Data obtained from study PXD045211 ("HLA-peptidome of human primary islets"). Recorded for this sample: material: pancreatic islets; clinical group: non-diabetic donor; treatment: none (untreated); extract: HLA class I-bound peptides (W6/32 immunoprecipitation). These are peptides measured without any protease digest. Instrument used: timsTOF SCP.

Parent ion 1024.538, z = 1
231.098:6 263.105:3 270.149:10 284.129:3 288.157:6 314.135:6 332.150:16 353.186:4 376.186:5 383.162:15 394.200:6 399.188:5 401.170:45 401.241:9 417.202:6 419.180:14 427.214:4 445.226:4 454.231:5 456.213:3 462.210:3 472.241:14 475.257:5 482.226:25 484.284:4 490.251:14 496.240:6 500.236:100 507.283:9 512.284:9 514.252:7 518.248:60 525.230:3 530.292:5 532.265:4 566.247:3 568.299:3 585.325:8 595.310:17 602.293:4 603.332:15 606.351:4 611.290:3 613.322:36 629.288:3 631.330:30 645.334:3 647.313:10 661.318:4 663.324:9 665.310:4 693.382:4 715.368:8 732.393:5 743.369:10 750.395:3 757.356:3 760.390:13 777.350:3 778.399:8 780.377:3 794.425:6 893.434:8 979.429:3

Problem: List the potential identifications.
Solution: TETSVIFDI [near certain]

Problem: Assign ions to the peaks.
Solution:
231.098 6 b2
263.105 3 int. FD
270.149 10 int. TSV-H2O
284.129 3 unknown
288.157 6 int. TSV
314.135 6 unknown
332.150 16 b3
353.186 4 unknown
376.186 5 y3-H2O
383.162 15 unknown
394.200 6 y3
399.188 5 unknown
401.170 45 b4-H2O
401.241 9 int. TSVI
417.202 6 int. ETSV
419.180 14 b4
427.214 4 unknown
445.226 4 unknown
454.231 5 unknown
456.213 3 unknown
462.210 3 unknown
472.241 14 unknown
475.257 5 int. VIFD
482.226 25 unknown
484.284 4 unknown
490.251 14 a5
496.240 6 unknown
500.236 100 b5-H2O
507.283 9 y4
512.284 9 unknown
514.252 7 unknown
518.248 60 b5
525.230 3 unknown
530.292 5 unknown
532.265 4 unknown
566.247 3 unknown
568.299 3 unknown
585.325 8 unknown
595.310 17 unknown
602.293 4 unknown
603.332 15 a6
606.351 4 y5
611.290 3 unknown
613.322 36 b6-H2O
629.288 3 unknown
631.330 30 b6
645.334 3 unknown
647.313 10 unknown
661.318 4 unknown
663.324 9 unknown
665.310 4 unknown
693.382 4 y6
715.368 8 unknown
732.393 5 unknown
743.369 10 unknown
750.395 3 a7
757.356 3 unknown
760.390 13 b7-H2O
777.350 3 unknown
778.399 8 b7
780.377 3 unknown
794.425 6 y7
893.434 8 b8
979.429 3 unknown

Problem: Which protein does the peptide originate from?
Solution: Regulator of MON1-CCZ1 complex (RMC1, Q96DM3), residues 282 to 290.